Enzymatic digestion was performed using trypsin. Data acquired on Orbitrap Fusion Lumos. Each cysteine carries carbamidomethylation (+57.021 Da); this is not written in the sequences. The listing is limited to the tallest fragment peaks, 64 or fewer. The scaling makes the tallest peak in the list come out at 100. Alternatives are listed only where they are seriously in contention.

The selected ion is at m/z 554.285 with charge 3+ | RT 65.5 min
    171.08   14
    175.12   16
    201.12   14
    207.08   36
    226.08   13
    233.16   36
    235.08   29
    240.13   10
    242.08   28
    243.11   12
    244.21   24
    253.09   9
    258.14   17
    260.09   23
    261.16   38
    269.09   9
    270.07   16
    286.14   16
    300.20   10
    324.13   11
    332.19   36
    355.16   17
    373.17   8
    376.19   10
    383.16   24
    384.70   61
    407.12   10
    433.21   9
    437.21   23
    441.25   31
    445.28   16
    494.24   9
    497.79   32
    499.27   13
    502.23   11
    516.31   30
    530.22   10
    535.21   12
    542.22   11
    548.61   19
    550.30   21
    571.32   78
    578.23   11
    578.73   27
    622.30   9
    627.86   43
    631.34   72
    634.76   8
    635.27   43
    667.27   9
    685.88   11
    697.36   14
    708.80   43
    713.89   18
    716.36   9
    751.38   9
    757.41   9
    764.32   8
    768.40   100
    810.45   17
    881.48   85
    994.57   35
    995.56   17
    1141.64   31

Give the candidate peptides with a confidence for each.
M[+15.9949]SGDIFLLHDAIGQK [very strong]

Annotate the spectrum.
768.40 [y7], 881.48 [y8], 571.32 [y10^2+], 631.34 [y6], 384.70 [y7^2+], 627.86 [y11^2+], 261.16 [int IF], 233.16 [int IF-28], 332.19 [y3], 207.08 [a2], 994.57 [y9], 497.79 [y9^2+], 441.25 [y8^2+], 1141.64 [y10], 516.31 [y5], 235.08 [b2], 242.08 [int SGD-18], 260.09 [int SGD], 437.21 [int LHDA], 548.61 [precursor-17^3+], 713.89 [y13^2+], 258.14 [y2-17], 445.28 [y4], 286.14 [int GDI], 171.08 [b2-64], 324.13 [int HDA], 376.19 [y7-17^2+], 407.12 [b4], 751.38 [y7-17], 716.36 [b7-64], 433.21 [int GDIF], 757.41 [y14^2+], 253.09 [int HD], 667.27 [b6], 373.17 [int SGDI]

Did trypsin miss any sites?
No missed cleavages.